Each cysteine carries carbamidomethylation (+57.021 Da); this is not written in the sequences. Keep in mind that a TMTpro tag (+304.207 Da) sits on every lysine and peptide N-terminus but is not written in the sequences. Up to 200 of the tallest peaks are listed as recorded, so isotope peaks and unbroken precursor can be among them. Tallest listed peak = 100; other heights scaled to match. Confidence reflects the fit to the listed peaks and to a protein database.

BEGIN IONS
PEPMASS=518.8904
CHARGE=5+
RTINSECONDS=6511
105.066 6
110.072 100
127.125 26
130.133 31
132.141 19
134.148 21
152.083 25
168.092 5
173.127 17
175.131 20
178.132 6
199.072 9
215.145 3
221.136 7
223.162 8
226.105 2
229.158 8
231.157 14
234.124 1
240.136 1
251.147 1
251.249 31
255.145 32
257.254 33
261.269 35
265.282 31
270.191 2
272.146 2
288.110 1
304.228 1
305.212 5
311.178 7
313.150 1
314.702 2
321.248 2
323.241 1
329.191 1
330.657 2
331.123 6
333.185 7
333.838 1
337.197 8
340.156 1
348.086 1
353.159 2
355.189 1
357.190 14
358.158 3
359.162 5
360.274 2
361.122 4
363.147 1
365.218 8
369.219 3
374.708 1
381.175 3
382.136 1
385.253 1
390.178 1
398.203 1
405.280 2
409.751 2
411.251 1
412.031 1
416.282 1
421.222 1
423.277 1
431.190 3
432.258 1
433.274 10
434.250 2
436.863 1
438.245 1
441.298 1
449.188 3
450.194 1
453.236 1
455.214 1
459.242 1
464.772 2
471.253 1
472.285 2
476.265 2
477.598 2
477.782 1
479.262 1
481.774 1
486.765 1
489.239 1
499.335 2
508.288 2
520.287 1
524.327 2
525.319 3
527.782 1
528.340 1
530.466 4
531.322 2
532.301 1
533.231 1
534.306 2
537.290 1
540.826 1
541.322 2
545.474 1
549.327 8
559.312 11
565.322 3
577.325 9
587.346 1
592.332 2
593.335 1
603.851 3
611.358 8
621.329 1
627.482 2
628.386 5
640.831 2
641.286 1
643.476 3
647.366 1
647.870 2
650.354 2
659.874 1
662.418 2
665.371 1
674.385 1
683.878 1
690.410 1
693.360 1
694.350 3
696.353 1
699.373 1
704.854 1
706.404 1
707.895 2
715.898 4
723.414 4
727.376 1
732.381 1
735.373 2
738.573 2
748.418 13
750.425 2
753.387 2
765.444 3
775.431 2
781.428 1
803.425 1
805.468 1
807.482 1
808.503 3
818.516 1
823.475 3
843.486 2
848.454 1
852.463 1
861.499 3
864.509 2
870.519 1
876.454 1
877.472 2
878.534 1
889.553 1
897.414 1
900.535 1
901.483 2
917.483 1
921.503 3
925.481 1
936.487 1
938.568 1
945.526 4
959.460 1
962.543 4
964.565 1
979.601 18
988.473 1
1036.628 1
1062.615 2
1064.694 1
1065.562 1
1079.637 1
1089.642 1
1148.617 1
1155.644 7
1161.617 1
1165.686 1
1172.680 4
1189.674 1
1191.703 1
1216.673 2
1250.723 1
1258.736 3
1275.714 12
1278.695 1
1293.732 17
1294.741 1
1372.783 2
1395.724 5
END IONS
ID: QGSIEDLLHSQVTLHSIRPR
How sure: 0.90
Modifications: only the fixed ones; Molecular formula: C106[13C]7H189N33[15N]2O34; Theoretical neutral mass: 2589.4312 Da; Intensity explained: 40%; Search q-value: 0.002; Neutral mass: 2589.416 Da; Order taken from the database: G2-S3, E5-L8, Q11-T13, S16-R20
Peak labels: imm H = 110.07, reporter = 127.13, reporter = 130.13, reporter = 132.14, reporter = 134.15, y2-NH3 = 255.15, intact tag = 305.21, y5++ = 314.70, int(IED) = 358.16, y6-NH3++ = 374.71, a1 = 405.28, y3-NH3 = 411.25, b1 = 433.27, b2-H2O = 472.29, y12+++ = 477.60, int(DLLH) = 479.26, y8-NH3++ = 481.77, y4-NH3 = 524.33, a3 = 549.33, b3-H2O = 559.31, b3 = 577.33, y10++ = 603.85, y5-NH3 = 611.36, y5 = 628.39, b9-NH3++ = 640.83, y11++ = 647.37, b4 = 690.41, y12++ = 715.90, y6-NH3 = 748.42, y6 = 765.44, b13-NH3++ = 848.45, y7-NH3 = 861.50, y7 = 878.53, y8-NH3 = 962.54, y10-NH3 = 1189.67, y11-H2O = 1275.71, y11 = 1293.73, y11 13C = 1294.74

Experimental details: organism=Cricetulus griseus. The protein sample was treated with trypsin for digestion. Instrument for these spectra: timsTOF Pro.